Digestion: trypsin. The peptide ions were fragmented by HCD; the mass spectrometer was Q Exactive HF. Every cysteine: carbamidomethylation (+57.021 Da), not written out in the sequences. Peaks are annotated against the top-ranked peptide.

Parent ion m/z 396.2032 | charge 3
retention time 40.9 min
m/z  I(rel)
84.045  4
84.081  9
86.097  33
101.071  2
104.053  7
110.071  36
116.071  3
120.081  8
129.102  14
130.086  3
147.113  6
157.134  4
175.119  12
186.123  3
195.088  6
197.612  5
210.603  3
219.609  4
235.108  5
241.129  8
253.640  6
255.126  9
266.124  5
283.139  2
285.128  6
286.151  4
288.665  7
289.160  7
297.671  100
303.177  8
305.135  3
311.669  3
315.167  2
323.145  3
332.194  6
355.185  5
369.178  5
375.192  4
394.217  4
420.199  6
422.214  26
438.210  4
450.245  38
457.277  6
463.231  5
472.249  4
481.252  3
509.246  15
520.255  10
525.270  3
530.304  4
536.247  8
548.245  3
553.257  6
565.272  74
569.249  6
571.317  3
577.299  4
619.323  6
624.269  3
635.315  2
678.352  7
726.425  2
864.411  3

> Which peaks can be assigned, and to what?
y1 = 175.119, y2 = 303.177, y3 = 450.245, y4 = 565.272, y4++ = 283.139, y5 = 678.352, y7 = 864.411, y9++ = 525.270, b2 = 195.088, b4 = 438.210, b4++ = 219.609, b5 = 509.246, b5++ = 255.126, b6++ = 311.669, b7++ = 369.178, y2-NH3 = 286.151, y4-NH3 = 548.245, b4-H2O = 420.199, b4-H2O++ = 210.603, a5 = 481.252, internal GK = 186.123, internal KDA = 315.167, imm Q-NH3 = 84.045, imm K-NH3 = 84.081, imm L/I = 86.097, imm Q = 101.071, imm H = 110.071, imm F = 120.081

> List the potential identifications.
HGKDAIDFQR 99%